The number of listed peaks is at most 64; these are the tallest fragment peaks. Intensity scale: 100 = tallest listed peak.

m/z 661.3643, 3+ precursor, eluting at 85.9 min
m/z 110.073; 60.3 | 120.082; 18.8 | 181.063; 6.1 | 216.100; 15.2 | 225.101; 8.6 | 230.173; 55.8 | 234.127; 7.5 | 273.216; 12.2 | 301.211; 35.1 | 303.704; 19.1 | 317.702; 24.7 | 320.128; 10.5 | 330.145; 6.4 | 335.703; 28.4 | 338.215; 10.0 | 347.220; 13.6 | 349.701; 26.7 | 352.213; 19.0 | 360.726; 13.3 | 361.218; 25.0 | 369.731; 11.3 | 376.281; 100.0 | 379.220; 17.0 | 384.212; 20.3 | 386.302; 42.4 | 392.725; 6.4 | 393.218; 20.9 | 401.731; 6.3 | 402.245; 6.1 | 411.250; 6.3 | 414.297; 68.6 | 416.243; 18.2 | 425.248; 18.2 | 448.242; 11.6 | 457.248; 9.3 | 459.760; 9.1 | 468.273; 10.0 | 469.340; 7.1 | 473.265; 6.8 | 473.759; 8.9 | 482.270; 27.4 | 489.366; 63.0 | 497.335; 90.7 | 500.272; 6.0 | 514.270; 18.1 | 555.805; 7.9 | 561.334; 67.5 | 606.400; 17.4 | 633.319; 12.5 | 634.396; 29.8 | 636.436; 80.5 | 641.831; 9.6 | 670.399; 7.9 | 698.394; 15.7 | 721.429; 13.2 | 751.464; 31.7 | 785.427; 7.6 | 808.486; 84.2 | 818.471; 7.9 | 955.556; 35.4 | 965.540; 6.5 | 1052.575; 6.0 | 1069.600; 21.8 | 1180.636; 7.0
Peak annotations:
* 376.281 = y1+
* 489.366 = y2+
* 636.436 = y3+
* 751.464 = y4+
* 808.486 = y5+
* 955.556 = y6+
* 1069.600 = y7+
* 301.211 = b1+
* 414.297 = b2+
* 561.334 = b3+
* 698.394 = b4+
* 349.701 = b4++
* 785.427 = b5+
* 393.218 = b5++
* 457.248 = b6++
* 514.270 = b7++
* 1052.575 = y7-NH3+
* 1180.636 = y8-NH3+
* 497.335 = b3-CH4SO+
* 634.396 = b4-CH4SO+
* 721.429 = b5-CH4SO+
* 384.212 = b5-H2O++
* 448.242 = b6-H2O++
* 273.216 = a1+
* 386.302 = a2+
* 670.399 = a4+
* 216.100 = int SQ
* 225.101 = int HS
* 320.128 = int FGD
* 330.145 = int SQN
* 110.073 = imm(H)
* 120.082 = imm(F)
* 230.173 = whole tag
Best candidate: [TMT6plex]-AIM[Oxidation]HSQNFGDFLK[TMT6plex]
Estimated probability: 0.99
Modifications: a TMT 6/10/11-plex tag on the N-terminus, oxidation on M3 and a TMT 6/10/11-plex tag on K13
Molecular formula: C84[13C]8H142N20[15N]2O24S
Mass error: +10.8 ppm
Bond coverage: 12 of 12
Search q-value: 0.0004
Protein's organism: Desulfitobacterium hafniense
Specificity: one end was not made by the enzyme

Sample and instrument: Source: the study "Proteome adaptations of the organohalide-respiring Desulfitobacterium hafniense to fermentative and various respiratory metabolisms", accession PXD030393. Source organism: Desulfitobacterium hafniense DCB-2. Sample details: strain: DCB-2; material: cells; extract: OFF-Gel peptide fraction; fraction: 09. Protease for the digest: trypsin. Mass spectrometer Orbitrap Fusion Lumos, fragmentation HCD.